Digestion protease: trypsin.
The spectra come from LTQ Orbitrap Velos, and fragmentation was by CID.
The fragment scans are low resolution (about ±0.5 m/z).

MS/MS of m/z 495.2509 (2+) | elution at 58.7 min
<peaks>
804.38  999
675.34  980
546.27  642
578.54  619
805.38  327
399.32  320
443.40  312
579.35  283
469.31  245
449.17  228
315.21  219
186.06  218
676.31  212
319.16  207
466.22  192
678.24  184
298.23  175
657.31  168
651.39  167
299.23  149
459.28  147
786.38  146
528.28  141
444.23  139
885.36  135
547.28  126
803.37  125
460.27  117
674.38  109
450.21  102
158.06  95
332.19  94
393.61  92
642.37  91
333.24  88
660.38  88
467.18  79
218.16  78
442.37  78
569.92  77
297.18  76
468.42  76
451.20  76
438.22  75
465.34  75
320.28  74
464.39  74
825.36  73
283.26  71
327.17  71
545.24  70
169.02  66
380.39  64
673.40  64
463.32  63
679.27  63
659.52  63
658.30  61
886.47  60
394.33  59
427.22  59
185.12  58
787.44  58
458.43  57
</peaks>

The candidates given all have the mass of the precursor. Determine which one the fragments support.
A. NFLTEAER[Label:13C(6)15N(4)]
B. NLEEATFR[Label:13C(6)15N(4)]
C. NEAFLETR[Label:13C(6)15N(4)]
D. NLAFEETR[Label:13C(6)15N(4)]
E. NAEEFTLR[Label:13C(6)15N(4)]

Pick E, NAEEFTLR[Label:13C(6)15N(4)].

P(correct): 99%
Assignments: {"y1 +R[Label:13C(6)15N(4)]": 185.12, "y2 +L": 298.23, "y3 +T": 399.32, "y4 +F": 546.27, "y5 +E": 675.34, "y6 +E": 804.38, "y7^2 +A": 438.22, "b2 +NA": 186.06, "b3 +E": 315.21, "y4-H2O": 528.28, "y6-H2O": 786.38, "b2-NH3": 169.02, "b3-H2O": 297.18, "b4-NH3": 427.22, "a2": 158.06, "y4 M+1": 547.28, "y5 M+1": 676.31}